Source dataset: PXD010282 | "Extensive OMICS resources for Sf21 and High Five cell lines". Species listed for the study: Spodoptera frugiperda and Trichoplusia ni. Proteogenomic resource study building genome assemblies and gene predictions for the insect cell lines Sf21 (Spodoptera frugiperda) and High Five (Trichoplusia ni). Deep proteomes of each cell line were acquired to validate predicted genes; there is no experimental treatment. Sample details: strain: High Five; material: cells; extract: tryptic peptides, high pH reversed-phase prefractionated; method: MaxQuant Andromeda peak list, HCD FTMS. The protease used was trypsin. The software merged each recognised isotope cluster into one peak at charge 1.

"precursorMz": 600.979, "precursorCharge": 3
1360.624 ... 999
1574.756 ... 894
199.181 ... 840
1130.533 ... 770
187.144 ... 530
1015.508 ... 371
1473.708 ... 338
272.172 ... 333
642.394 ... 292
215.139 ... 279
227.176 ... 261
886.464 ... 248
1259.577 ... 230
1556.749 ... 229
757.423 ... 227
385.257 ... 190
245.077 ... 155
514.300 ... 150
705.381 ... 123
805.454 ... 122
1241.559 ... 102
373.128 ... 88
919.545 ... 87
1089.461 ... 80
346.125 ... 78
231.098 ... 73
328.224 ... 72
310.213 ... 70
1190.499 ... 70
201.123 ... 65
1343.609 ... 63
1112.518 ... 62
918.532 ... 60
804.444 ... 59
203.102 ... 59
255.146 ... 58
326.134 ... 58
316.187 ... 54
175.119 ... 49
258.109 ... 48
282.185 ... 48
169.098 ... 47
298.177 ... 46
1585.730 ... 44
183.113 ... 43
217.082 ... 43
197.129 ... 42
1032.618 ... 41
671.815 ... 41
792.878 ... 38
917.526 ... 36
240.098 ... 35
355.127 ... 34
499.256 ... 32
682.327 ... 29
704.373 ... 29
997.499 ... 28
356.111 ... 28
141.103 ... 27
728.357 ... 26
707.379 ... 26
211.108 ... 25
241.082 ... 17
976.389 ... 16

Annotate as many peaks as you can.
1360.624 = y11, 1574.756 = y13, 199.181 = a2, 1130.533 = y9, 187.144 = int IT-CO, 1015.508 = y8, 1473.708 = y12, 272.172 = y2, 642.394 = y5, 215.139 = int IT, 227.176 = b2, 886.464 = y7, 1259.577 = y10, 1556.749 = y13-H2O, 757.423 = y6, 385.257 = y3, 245.077 = int ED, 514.300 = y4, 1241.559 = y10-H2O, 346.125 = int TED, 231.098 = int TE, 328.224 = b3, 310.213 = b3-H2O, 1343.609 = y11-NH3, 1112.518 = y9-H2O, 203.102 = int TE-CO, 255.146 = y2-NH3, 316.187 = int TLT, 175.119 = y1, 298.177 = int TLT-H2O, 217.082 = int ED-CO, 197.129 = int IT-H2O, 671.815 = y11-H2O(2+), 499.256 = y8-H2O(2+), 997.499 = y8-H2O, 728.357 = y12-H2O(2+)

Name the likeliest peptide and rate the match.
LITLTEDEEDKEIPR
Estimated confidence: 0.99